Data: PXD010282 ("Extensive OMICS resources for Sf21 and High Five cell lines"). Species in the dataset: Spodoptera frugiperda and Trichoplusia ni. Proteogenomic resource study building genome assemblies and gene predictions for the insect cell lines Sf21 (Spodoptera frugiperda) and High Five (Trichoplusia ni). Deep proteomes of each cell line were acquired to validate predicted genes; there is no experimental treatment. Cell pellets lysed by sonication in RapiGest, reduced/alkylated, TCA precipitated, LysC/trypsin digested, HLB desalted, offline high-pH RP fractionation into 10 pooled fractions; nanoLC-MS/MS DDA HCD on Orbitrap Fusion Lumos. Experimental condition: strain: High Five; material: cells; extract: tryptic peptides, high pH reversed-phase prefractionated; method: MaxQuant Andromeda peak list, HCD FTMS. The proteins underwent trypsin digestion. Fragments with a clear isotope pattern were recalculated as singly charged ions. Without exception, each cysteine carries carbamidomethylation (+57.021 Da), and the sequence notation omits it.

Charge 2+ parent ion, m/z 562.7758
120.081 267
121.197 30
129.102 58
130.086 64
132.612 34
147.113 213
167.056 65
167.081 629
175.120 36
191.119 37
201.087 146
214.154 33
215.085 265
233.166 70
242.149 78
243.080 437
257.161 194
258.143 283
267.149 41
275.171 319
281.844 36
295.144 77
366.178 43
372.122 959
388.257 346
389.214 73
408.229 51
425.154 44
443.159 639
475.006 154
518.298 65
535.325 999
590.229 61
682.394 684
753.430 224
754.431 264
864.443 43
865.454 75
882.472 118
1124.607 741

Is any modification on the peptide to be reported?
Yes. Reportable: cyclisation to pyroglutamate on the N-terminus.

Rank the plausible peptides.
(pyro)-QMEAFFLQK
Estimated confidence: 99%
Runners-up: none close

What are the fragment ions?
147.113,y1
275.171,y2
388.257,y3
535.325,y4
682.394,y5
753.430,y6
882.472,y7
243.080,b2
372.122,b3
443.159,b4
590.229,b5
129.102,y1-H2O
130.086,y1-NH3
257.161,y2-H2O
258.143,y2-NH3
518.298,y4-NH3
865.454,y7-NH3
425.154,b4-H2O
215.085,a2
201.087,EA internal
214.154,LQ-CO internal
242.149,LQ internal
267.149,FF-CO internal
295.144,FF internal
408.229,FFL internal
120.081,imm F

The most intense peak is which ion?
At m/z 535.325 the ion is y4, which denotes the last 4 residues (FLQK), charge 1+.

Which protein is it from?
[histone H3]-trimethyl-L-lysine(9) demethylase (LOC118278460, A0A9R0E613, Spodoptera frugiperda), residues 942 to 950; it is shared, with other genes numbering 2.

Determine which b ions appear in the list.
b2, b3, b4 and b5.